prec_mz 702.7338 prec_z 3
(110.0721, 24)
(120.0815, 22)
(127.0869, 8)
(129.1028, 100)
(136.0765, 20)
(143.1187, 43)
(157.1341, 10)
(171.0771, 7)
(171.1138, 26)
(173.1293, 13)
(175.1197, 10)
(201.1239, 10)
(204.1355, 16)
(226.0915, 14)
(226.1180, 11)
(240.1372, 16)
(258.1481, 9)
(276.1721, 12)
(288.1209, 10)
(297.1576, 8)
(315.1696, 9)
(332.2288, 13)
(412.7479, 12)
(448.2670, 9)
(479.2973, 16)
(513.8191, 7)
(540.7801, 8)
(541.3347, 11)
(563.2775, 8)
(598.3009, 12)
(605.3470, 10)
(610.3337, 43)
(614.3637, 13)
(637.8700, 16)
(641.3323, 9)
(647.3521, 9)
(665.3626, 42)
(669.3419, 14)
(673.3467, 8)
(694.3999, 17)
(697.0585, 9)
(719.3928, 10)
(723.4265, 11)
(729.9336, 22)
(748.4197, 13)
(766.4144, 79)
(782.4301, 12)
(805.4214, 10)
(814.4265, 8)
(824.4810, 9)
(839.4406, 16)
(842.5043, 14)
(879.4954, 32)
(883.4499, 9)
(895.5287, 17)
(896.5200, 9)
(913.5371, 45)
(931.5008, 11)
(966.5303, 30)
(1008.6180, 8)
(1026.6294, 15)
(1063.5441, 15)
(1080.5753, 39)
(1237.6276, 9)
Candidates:
1. AVEKLSITALNSLTGEFKGK, probability 99%
Elemental formula: C94H160N24O30
Theoretical neutral mass: 2105.1732 Da
Error: +3.0 ppm
Backbone bonds with an ion: 12 of 19
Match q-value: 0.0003
Source protein: Creatine kinase M-type (CKM, A0A6J0T6F6)
Precursor neutral mass: 2105.180 Da
Explained peaks: 120.0815 [Imm-F] | 129.1028 [y1-H2O] | 143.1187 [a2] | 171.1138 [b2] | 173.1293 [LS-CO internal] | 201.1239 [LS internal] | 204.1355 [y2] | 240.1372 [EK-H2O internal] | 258.1481 [EK internal] | 276.1721 [FK internal] | 288.1209 [TGE internal] | 297.1576 [LNS-H2O internal] | 315.1696 [LNS internal] | 332.2288 [y3] | 412.7479 [b8-H2O++] | 448.2670 [b9-H2O++] | 479.2973 [y4] | 513.8191 [b10++] | 540.7801 [y10++] | 541.3347 [b5] | 605.3470 [b12-H2O++] | 647.3521 [y6-H2O] | 665.3626 [y6] | 697.0585 [precursor-NH3+++] | 766.4144 [y7] | 824.4810 [b8-H2O] | 842.5043 [b8] | 879.4954 [y8] | 895.5287 [b9-H2O] | 896.5200 [b9-NH3] | 913.5371 [b9] | 966.5303 [y9] | 1008.6180 [b10-H2O] | 1026.6294 [b10] | 1063.5441 [y10-NH3] | 1080.5753 [y10]

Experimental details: Organisms in this study: Anolis carolinensis and Pogona vitticeps. Experimental condition: material: back skin. Digestion of the proteins employed trypsin. Mass spectrometer Orbitrap Exploris 480, fragmentation HCD.